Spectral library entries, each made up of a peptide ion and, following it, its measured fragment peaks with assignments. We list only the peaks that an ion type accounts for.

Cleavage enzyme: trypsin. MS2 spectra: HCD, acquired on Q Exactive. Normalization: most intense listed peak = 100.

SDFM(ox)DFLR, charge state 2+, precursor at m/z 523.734
86.097/98 = imm L/I
120.081/100 = imm F
158.092/5 = y1-17
175.071/19 = a2
175.119/36 = y1
203.066/17 = b2
271.176/7 = y2-17
288.203/19 = y2
332.123/5 = b3-18
350.134/6 = b3
390.705/8 = y6-64^2+
422.703/8 = y6^2+
435.271/22 = y3
550.300/37 = y4
633.336/21 = y5-64
697.332/19 = y5
780.400/10 = y6-64
844.401/6 = y6
Match probability: 99%

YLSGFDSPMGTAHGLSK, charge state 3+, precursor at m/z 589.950
129.102/15 = y1-18
130.086/7 = y1-17
136.076/100 = imm Y
143.118/7 = internal GL-28
147.113/8 = y1
171.113/8 = internal GL
173.129/9 = internal LS-28
185.092/4 = internal SP
201.123/14 = internal LS
203.066/5 = internal DS
234.145/7 = y2
249.159/59 = a2
263.102/5 = internal FD
277.154/12 = b2
292.129/6 = internal SGF
404.248/10 = y4
407.156/6 = internal SGFD
499.760/9 = y10^2+
541.306/7 = y5
543.271/5 = y11^2+
612.346/5 = y6
713.394/9 = y7
770.406/11 = y8
901.460/6 = y9
998.509/27 = y10
1085.549/9 = y11
1200.568/5 = y12
Match probability: 99%

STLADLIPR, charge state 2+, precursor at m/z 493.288
70.066/23 = imm P
74.061/11 = imm T
86.097/100 = imm L/I
157.133/6 = internal LA-28
158.092/3 = y1-17
161.092/10 = a2
171.076/7 = b2-18
175.119/13 = y1
185.128/6 = internal LA
187.144/6 = internal TL-28
189.087/12 = b2
197.128/2 = internal TL-18
215.139/5 = internal TL
255.145/7 = y2-17
272.171/15 = y2
284.160/17 = b3-18
300.155/4 = internal LAD
302.170/4 = b3
385.254/7 = y3
498.339/18 = y4
613.365/19 = y5
684.403/21 = y6
797.485/7 = y7
Match probability: 99%

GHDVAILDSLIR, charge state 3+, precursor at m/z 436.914
110.072/18 = imm H
158.092/6 = y1-17
167.092/5 = a2
173.129/10 = internal SL-28
175.119/52 = y1
183.113/5 = internal SL-18
195.088/18 = b2
199.181/9 = internal IL-28
201.123/16 = internal SL
227.174/5 = internal IL
229.118/16 = internal LD
253.092/6 = internal HD
271.176/16 = y2-17
286.139/4 = internal DVA
288.203/42 = y2
292.104/5 = b3-18
298.140/12 = internal LDS-18
310.115/29 = b3
316.152/7 = internal LDS
384.259/4 = y3-17
401.287/34 = y3
409.183/24 = b4
423.197/5 = internal HDVA
452.225/12 = a5
462.207/6 = b5-18
470.306/3 = y4-18
480.220/83 = b5
488.319/74 = y4
565.308/11 = a6
575.296/6 = b6-18
585.335/21 = y5-18
593.305/59 = b6
603.346/100 = y5
698.420/7 = y6-18
716.429/28 = y6
Match probability: 99%